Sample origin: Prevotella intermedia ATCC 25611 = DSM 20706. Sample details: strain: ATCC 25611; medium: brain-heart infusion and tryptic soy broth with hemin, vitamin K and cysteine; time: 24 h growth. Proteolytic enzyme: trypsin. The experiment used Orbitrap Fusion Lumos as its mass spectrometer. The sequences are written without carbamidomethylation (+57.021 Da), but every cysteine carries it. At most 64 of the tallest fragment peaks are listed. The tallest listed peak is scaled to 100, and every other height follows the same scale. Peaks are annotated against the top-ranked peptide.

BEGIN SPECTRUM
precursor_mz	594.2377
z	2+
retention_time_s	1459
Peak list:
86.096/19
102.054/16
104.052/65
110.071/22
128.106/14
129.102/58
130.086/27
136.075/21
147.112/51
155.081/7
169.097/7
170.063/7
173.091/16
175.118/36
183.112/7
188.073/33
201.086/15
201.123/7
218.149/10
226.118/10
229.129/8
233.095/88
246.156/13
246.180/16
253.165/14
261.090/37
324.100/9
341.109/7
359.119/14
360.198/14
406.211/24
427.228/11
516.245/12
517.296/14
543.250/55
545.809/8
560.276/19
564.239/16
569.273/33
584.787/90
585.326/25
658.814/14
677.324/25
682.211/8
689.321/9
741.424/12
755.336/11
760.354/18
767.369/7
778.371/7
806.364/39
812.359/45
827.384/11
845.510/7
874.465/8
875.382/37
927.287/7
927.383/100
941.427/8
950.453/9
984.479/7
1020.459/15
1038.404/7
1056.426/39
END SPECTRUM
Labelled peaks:
  927.38 y8
  233.10 a2
  104.05 imm M
  129.10 y1-H2O
  147.11 y1
  812.36 y7
  1056.43 y9
  261.09 b2
  569.27 y4
  130.09 y1-NH3
  406.21 y3
  136.08 imm Y
  246.18 y2
  102.05 imm E
  359.12 int EDGG
  755.34 y6
Leading candidate: MEDGGEYCVK
Conf.: very high, 99%
Formula: C48H74N12O19S2; Theoretical neutral mass: 1186.4635 Da; Mass error: -2.2 ppm; Intensity explained: 45%; Backbone bonds with an ion: 8 of 9; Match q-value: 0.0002; Order taken from the database: G5-E6
Probably mixed in: YRDEIEVDNKAEVAK [z=3] - y2 218.15, y5 517.30, b4 564.24, b5 677.32, b6 806.36, y8 874.47, b8 1020.46